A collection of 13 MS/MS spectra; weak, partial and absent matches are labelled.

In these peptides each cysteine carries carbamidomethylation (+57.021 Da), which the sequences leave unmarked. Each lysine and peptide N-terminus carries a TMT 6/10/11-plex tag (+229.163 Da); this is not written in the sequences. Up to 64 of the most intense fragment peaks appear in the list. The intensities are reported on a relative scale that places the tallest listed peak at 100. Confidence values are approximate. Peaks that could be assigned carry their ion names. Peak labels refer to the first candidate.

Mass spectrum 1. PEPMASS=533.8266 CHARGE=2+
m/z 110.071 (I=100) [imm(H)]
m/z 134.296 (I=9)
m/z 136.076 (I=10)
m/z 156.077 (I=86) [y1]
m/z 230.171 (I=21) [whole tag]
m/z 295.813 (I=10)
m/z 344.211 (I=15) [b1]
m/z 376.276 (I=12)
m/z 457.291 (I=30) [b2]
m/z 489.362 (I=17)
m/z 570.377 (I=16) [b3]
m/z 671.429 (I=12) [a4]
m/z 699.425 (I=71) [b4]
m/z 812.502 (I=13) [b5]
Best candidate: NIIELVH (confidence 0.99)
Modifications: only the fixed ones
Formula: C46[13C]4H84N11[15N]O13
Precursor error: +0.1 ppm
Bonds covered: 6 of 6

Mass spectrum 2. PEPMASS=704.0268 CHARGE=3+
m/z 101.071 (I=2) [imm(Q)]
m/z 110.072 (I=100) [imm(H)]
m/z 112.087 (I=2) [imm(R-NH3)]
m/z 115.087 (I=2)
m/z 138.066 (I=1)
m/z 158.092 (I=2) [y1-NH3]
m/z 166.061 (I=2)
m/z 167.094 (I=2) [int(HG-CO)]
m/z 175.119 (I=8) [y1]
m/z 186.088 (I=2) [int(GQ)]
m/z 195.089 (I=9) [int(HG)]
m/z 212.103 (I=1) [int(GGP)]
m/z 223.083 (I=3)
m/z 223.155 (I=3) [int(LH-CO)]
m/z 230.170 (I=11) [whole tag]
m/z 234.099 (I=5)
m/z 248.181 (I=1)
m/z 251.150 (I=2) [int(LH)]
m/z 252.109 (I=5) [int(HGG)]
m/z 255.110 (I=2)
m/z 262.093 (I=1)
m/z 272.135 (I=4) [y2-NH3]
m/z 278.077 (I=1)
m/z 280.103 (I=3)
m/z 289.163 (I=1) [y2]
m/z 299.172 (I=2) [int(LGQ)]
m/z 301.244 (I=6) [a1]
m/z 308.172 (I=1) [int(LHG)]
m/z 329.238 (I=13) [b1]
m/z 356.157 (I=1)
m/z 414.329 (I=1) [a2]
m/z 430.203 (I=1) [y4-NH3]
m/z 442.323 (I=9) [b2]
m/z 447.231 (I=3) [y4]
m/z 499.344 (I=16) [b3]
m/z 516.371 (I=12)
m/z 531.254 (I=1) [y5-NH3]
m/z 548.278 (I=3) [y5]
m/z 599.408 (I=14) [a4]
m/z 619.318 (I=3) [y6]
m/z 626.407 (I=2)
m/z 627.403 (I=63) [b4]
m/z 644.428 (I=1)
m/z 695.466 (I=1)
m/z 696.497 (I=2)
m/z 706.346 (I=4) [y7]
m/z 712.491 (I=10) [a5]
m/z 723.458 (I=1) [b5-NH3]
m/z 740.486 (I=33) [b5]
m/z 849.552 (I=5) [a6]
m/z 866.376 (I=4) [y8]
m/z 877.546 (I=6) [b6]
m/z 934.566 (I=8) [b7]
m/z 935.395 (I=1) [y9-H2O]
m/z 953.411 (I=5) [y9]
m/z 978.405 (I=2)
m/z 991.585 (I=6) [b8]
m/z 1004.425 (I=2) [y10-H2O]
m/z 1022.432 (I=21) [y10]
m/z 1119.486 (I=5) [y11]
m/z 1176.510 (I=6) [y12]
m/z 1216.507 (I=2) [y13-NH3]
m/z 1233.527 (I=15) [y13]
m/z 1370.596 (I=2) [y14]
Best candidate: VLGQLHGGPS(-18.01)SCSATGTNR (confidence 0.80) / VLGQLHGGPSS(-18.01)CSATGTNR (confidence 0.10)

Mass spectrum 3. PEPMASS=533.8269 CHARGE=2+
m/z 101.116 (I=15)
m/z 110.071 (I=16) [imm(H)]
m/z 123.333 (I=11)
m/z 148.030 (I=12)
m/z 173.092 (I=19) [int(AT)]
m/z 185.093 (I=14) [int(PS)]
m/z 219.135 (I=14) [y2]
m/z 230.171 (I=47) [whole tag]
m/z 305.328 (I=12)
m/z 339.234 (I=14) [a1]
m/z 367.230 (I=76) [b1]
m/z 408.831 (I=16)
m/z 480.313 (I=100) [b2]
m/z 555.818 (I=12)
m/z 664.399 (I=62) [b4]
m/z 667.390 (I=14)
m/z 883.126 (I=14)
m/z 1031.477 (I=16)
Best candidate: HIPSLATV (confidence 0.98)
Modifications: only the fixed ones
Formula: C46[13C]4H84N11[15N]O13
Precursor error: +0.7 ppm
Bonds covered: 4 of 7

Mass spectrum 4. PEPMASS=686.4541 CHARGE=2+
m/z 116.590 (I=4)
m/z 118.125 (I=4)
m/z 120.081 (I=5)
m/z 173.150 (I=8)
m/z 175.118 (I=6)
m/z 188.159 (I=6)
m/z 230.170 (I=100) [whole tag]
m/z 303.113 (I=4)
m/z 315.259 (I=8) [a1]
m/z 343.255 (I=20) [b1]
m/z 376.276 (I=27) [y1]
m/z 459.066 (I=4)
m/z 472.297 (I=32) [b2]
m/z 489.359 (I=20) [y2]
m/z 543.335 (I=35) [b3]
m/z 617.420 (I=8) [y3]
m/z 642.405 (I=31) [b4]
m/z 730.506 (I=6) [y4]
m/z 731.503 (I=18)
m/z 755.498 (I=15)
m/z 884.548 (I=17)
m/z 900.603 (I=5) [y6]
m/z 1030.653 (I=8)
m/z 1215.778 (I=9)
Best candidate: LEAVIQLK (confidence 0.99)
Modifications: only the fixed ones
Formula: C58[13C]8H116N12[15N]2O16
Precursor error: +2.5 ppm
Bonds covered: 7 of 7

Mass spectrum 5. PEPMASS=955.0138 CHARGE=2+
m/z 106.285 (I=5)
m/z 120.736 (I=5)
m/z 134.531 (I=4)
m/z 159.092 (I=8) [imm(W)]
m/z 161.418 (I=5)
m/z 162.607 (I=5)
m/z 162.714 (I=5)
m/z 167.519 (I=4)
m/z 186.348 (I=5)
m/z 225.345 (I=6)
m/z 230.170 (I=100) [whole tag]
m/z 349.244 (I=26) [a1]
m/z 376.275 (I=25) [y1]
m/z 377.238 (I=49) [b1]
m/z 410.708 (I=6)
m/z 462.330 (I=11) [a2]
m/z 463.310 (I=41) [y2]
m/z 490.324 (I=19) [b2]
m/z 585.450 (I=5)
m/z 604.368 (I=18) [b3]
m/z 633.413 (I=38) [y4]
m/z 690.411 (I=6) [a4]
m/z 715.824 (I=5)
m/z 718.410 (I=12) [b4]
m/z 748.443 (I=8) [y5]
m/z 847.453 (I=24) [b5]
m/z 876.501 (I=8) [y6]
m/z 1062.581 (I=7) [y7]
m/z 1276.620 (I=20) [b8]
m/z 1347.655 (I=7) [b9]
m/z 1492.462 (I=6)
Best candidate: FINNEWQDAVSK (confidence 0.99)
Modifications: only the fixed ones
Formula: C81[13C]8H135N19[15N]2O25
Precursor error: -0.9 ppm
Bonds covered: 11 of 11

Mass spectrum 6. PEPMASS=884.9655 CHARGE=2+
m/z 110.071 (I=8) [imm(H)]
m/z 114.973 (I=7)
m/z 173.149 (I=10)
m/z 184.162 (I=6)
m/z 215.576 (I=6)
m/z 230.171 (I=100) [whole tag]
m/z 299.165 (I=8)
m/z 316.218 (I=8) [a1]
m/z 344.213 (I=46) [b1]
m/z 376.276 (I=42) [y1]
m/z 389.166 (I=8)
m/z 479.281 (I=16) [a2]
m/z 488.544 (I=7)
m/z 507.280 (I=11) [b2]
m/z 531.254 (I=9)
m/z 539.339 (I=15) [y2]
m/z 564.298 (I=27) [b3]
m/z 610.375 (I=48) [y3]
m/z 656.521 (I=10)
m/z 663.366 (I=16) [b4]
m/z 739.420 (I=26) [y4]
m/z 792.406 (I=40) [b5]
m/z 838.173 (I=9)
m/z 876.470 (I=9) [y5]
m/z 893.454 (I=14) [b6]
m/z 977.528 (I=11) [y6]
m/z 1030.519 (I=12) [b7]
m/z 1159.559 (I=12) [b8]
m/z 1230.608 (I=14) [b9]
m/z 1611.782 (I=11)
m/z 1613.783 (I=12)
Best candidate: NYGVETHEAYK (confidence 0.99)
Modifications: only the fixed ones
Formula: C74[13C]8H123N17[15N]2O24
Precursor error: -1.9 ppm
Bonds covered: 10 of 10

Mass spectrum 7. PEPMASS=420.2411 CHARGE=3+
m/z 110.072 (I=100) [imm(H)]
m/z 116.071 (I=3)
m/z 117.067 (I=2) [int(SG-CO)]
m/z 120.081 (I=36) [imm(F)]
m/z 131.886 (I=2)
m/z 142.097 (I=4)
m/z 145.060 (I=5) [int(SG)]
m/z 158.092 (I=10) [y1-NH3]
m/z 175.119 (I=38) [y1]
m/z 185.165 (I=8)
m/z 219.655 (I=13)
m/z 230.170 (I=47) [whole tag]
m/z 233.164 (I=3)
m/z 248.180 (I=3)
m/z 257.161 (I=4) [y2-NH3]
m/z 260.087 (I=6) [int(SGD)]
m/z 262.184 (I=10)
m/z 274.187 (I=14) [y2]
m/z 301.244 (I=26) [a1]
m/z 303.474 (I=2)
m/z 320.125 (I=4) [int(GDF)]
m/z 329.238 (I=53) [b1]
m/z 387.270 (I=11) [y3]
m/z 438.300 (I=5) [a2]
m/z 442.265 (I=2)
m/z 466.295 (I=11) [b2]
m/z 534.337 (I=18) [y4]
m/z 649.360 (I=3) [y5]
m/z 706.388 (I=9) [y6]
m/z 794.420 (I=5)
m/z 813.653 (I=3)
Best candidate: VHSGDFLVR (confidence 0.99)
Modifications: only the fixed ones
Formula: C54[13C]4H92N15[15N]O15
Precursor error: -1.4 ppm
Bonds covered: 8 of 8

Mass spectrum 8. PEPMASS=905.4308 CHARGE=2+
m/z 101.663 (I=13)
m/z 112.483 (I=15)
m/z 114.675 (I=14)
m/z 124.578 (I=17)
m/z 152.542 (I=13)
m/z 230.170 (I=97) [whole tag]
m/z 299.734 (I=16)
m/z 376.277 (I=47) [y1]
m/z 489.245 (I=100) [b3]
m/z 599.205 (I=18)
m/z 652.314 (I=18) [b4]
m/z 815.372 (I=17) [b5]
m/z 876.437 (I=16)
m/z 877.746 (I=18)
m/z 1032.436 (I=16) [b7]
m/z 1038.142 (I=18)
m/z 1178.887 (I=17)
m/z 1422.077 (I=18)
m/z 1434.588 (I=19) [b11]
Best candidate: GSDYYGCMGVDK (confidence 0.90)
Modifications: only the fixed ones
Formula: C72[13C]8H122N16[15N]2O25S2
Precursor error: -0.5 ppm
Bonds covered: 5 of 11

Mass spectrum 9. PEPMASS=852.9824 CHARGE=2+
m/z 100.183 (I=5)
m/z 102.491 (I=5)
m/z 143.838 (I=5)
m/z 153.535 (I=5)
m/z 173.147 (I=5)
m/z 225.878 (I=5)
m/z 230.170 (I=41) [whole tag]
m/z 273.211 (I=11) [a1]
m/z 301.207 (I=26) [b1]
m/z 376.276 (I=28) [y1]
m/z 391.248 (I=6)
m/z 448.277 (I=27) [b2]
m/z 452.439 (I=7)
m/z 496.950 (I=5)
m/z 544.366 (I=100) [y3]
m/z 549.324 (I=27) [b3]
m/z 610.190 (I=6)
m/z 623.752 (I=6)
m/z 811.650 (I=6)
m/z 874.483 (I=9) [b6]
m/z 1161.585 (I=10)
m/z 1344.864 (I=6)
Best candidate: AFTPLDTADPAK (confidence 0.99)
Modifications: only the fixed ones
Formula: C72[13C]8H127N15[15N]2O23
Precursor error: +0.2 ppm
Bonds covered: 6 of 11

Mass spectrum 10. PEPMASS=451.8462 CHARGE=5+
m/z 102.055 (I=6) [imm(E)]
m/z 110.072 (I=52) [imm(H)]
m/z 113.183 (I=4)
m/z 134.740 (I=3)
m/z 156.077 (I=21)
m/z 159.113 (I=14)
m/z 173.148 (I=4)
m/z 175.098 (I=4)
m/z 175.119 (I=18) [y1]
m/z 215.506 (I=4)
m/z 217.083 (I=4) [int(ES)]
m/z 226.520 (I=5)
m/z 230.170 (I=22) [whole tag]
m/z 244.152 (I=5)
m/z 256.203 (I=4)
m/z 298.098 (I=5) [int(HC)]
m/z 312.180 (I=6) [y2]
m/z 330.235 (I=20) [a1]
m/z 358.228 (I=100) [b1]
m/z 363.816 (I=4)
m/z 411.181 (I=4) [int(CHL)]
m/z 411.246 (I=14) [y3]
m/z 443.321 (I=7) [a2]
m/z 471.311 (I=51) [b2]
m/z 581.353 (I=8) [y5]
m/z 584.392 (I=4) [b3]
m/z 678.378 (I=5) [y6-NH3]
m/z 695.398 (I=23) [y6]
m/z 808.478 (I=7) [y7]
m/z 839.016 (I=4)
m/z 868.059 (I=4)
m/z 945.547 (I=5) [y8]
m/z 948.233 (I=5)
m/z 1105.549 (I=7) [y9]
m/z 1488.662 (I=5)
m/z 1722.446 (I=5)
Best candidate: QILESVNHCHLNGIVHR (confidence 0.99)
Modifications: only the fixed ones
Formula: C94[13C]4H160N31[15N]O27S
Precursor error: -0.4 ppm
Bonds covered: 11 of 16

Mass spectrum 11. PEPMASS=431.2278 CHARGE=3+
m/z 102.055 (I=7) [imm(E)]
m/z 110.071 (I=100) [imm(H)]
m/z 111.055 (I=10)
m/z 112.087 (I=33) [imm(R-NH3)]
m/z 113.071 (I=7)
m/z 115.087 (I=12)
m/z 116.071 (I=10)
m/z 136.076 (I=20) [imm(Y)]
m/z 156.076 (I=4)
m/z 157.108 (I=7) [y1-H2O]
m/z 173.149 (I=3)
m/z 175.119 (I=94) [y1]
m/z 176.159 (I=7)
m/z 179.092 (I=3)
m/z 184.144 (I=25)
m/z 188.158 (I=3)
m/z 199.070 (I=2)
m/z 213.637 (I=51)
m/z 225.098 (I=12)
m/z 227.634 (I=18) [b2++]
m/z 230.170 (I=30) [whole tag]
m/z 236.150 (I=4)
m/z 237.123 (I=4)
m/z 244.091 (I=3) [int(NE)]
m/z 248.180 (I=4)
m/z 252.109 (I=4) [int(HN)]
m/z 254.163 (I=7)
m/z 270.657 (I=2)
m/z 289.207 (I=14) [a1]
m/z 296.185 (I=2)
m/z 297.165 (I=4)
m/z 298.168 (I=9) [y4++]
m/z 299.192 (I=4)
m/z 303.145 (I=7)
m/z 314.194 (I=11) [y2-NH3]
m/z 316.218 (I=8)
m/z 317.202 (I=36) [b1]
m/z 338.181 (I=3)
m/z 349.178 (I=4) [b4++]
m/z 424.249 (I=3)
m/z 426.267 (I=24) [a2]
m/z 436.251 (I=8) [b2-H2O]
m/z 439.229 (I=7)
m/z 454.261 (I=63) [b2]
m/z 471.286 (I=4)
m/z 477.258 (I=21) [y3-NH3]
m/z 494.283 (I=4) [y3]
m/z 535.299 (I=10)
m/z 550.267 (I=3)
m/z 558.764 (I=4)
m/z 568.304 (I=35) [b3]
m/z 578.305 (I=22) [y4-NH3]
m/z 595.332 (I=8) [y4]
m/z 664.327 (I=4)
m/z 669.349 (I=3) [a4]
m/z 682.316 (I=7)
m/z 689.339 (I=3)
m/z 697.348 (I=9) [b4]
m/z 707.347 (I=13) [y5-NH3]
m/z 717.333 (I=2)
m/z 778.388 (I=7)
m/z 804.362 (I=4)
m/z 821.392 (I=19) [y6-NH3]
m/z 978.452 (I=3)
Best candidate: SHNETYRR (confidence 0.99)
Modifications: only the fixed ones
Formula: C51[13C]4H87N18[15N]O17
Precursor error: -1.2 ppm
Bonds covered: 6 of 7

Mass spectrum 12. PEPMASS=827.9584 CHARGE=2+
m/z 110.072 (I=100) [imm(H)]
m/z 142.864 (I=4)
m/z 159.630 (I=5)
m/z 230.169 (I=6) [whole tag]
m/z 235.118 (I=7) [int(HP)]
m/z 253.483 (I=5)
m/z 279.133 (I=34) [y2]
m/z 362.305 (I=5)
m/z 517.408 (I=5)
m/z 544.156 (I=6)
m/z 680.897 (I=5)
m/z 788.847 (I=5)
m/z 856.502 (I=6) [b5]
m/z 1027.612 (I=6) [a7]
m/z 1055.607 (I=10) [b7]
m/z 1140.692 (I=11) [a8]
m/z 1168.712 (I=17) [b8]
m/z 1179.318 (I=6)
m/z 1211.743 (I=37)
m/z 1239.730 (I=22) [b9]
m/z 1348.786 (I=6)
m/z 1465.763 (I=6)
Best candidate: RIEVEQALAHPY (confidence 0.65)

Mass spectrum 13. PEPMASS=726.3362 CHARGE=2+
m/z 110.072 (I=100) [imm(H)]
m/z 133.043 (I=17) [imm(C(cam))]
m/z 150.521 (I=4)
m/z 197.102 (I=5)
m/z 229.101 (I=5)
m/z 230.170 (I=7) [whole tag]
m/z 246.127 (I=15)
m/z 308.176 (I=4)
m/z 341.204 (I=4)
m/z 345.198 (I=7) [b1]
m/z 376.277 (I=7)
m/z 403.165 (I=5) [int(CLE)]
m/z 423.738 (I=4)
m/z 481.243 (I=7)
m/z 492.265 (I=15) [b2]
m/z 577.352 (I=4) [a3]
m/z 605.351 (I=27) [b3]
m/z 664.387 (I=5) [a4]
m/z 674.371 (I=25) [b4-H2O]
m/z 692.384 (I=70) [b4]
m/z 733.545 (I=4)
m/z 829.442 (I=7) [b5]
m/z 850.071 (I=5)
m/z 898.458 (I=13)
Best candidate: DFLSHCLESD (confidence 0.98)
Modifications: only the fixed ones
Formula: C59[13C]4H95N14[15N]O22S
Precursor error: -1.6 ppm
Bonds covered: 5 of 9

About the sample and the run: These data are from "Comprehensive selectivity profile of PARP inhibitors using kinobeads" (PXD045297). Sample species: Homo sapiens. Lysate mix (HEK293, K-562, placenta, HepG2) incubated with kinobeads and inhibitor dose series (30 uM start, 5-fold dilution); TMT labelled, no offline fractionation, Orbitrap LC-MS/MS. Proteolytic enzyme: trypsin.